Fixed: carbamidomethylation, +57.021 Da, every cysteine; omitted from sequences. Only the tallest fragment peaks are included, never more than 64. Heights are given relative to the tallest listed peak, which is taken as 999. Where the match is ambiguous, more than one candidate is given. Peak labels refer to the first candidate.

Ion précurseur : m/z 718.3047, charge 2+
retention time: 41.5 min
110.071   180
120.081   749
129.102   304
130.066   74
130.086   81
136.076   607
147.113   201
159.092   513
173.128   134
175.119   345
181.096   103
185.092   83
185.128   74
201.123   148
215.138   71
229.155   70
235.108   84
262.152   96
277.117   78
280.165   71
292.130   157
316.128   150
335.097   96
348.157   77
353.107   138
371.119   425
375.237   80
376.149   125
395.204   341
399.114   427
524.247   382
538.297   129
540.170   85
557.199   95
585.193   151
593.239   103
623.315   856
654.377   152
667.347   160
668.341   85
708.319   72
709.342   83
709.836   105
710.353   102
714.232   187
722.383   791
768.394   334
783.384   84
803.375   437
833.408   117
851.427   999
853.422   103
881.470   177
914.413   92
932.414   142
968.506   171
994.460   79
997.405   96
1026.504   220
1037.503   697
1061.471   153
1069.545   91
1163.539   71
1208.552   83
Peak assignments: 175.12 (y1 +R), 395.20 (y3 +GY), 524.25 (y4 +E), 623.32 (y5 +V), 722.38 (y6 +V), 851.43 (y7 +E), 1037.50 (y8 +W), 399.11 (b4), 585.19 (b5 +W), 714.23 (b6 +E), 833.41 (y7-H2O), 371.12 (a4), 557.20 (a5), 316.13 (int. EW), 136.08 (Y immonium), 159.09 (W immonium)
Suggested sequence: DN[-17.0265]GEWEVVEGYR (40%)

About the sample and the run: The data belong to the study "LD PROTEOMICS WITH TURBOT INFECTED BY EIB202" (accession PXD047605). The sample is from Scophthalmus maximus. Sample conditions: material: liver lipid droplets; time: 48 hours post-injection; treatment: PBS injection (control). Proteolysis was carried out with trypsin. Instrument: Q Exactive HF; fragmentation: HCD.